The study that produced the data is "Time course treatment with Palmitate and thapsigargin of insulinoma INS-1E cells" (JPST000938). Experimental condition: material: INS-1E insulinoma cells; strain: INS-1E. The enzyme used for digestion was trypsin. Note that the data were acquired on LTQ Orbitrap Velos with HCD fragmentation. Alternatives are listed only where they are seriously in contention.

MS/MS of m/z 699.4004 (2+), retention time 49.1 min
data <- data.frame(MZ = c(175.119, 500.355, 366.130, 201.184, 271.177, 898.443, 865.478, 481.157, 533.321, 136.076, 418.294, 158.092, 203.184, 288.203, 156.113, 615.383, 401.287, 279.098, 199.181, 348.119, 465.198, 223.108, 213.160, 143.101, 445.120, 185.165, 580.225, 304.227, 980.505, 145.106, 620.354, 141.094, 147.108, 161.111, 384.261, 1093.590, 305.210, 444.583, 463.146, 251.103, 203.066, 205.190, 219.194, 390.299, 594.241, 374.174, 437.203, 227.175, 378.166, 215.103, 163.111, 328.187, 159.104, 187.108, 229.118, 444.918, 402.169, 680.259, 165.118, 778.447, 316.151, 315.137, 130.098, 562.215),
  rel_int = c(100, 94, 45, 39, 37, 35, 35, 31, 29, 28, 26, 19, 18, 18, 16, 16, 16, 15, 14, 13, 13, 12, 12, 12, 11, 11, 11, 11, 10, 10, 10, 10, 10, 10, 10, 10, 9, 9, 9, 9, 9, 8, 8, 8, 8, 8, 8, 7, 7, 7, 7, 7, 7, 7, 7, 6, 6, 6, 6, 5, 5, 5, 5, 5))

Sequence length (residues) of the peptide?
Length: 9 residues.

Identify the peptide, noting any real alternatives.
[+304.2054]-IDSYDVIIR, 0.99

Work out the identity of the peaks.
ion	m/z
y1	175.119
y4	500.355
int(DSY)	366.130
y2-NH3	271.177
b5	898.443
y7	865.478
int(DSYD)	481.157
b2	533.321
Imm-Y	136.076
b1	418.294
y1-NH3	158.092
y2	288.203
y5	615.383
y3	401.287
int(YD)	279.098
int(II-CO)	199.181
int(DSY-H2O)	348.119
int(SYDV)	465.198
int(SY-CO)	223.108
int(VI)	213.160
int(VI-CO)	185.165
y8	980.505
b3	620.354
y3-NH3	384.261
intact tag	305.210
int(SY)	251.103
int(DS)	203.066
a1	390.299
int(II)	227.175
int(YDV)	378.166
int(DV)	215.103
int(DVI)	328.187
int(DV-CO)	187.108
y6	778.447

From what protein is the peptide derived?
Type 2 lactosamine alpha-2,3-sialyltransferase (St3gal6, P61943, Rattus norvegicus), residues 136 to 144.